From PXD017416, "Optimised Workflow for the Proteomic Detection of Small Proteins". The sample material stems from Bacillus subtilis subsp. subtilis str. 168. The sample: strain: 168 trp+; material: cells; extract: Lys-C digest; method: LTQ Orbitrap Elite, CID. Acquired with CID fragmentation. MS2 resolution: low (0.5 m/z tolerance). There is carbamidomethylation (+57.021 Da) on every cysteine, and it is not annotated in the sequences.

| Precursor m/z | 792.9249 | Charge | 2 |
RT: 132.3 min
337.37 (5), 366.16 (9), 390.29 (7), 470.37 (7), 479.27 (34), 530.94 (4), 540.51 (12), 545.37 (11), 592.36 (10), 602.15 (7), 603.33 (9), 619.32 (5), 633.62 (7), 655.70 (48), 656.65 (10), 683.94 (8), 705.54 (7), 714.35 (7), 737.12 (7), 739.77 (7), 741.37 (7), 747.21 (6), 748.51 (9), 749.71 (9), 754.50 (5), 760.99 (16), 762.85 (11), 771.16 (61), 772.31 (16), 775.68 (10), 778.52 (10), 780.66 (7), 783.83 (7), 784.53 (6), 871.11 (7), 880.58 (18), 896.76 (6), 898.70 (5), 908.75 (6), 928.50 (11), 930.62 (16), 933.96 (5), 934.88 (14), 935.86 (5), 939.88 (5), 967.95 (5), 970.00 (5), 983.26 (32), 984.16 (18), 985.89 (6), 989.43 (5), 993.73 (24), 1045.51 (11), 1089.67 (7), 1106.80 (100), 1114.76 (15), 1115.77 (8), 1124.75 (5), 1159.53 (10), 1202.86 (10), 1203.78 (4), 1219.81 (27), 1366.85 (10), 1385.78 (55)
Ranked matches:
1) [+43.0058]-RLLNDPQLILM[+15.9949]EA | medium
Identified fragments: 1106.80 [b9]; 1385.78 [y12]; 655.70 [b5]; 479.27 [y4]; 1219.81 [b10]; 993.73 [b8]; 880.58 [b7]; 930.62 [y8]; 540.51 [b4]; 1045.51 [y9]; 1366.85 [b11]; 656.65 [b5+i]; 592.36 [y5]; 1202.86 [b10-17]; 1159.53 [y10]; 748.51 [b12(2+)]; 366.16 [y3]; 705.54 [y6]; 1089.67 [b9-17]; 1203.78 [b10-17+i]